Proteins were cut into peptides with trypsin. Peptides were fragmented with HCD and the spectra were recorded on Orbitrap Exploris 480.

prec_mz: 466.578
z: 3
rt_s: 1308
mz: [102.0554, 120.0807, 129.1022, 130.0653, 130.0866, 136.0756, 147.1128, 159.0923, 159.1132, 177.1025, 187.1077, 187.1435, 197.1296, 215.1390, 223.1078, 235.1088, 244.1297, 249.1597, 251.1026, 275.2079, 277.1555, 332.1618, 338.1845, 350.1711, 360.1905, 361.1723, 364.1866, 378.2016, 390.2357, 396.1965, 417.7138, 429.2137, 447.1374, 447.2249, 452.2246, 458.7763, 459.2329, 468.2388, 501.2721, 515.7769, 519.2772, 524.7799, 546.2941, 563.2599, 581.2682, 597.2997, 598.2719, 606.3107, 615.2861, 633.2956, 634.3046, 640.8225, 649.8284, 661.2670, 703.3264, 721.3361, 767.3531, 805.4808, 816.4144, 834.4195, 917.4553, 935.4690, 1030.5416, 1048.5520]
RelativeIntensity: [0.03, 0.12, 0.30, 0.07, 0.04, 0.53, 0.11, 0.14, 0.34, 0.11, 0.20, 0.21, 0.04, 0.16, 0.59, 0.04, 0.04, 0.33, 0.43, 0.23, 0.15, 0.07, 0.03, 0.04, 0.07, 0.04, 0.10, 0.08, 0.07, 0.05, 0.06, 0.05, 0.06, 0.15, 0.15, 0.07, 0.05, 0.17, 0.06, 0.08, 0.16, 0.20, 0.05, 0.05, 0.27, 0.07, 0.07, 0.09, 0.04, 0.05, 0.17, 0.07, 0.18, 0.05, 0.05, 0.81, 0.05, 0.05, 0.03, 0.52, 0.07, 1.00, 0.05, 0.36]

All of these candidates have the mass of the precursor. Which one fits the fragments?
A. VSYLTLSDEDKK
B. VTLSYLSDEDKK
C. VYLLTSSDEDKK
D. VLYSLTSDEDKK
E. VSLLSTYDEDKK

The answer is A. Matching the b and y ions to the spectrum gives 17 for A, 10 for B, 8 for C, 10 for D and 8 for E.

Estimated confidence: 99%
Ion assignments: imm(E) 102.0554 | y1-H2O 129.1022 | y1-NH3 130.0866 | imm(Y) 136.0756 | y1 147.1128 | a2 159.1132 | b2 187.1077 | int(LT-CO) 187.1435 | int(LT-H2O) 197.1296 | int(LT) 215.1390 | int(SY-CO) 223.1078 | int(DK) 244.1297 | int(YL-CO) 249.1597 | int(SY) 251.1026 | y2 275.2079 | int(YL) 277.1555 | b3-H2O 332.1618 | b3 350.1711 | int(YLT-H2O) 360.1905 | y6^2 361.1723 | int(SYL) 364.1866 | int(YLT) 378.2016 | y3 390.2357 | y7^2 417.7138 | int(SDED) 447.1374 | y8-H2O^2 459.2329 | y8^2 468.2388 | y4-H2O 501.2721 | y9-H2O^2 515.7769 | y4 519.2772 | y9^2 524.7799 | b5-H2O 546.2941 | y10^2 606.3107 | y5 634.3046 | y11-H2O^2 640.8225 | y11^2 649.8284 | y6-H2O 703.3264 | y6 721.3361 | y7-H2O 816.4144 | y7 834.4195 | y8-H2O 917.4553 | y8 935.4690 | y9-H2O 1030.5416 | y9 1048.5520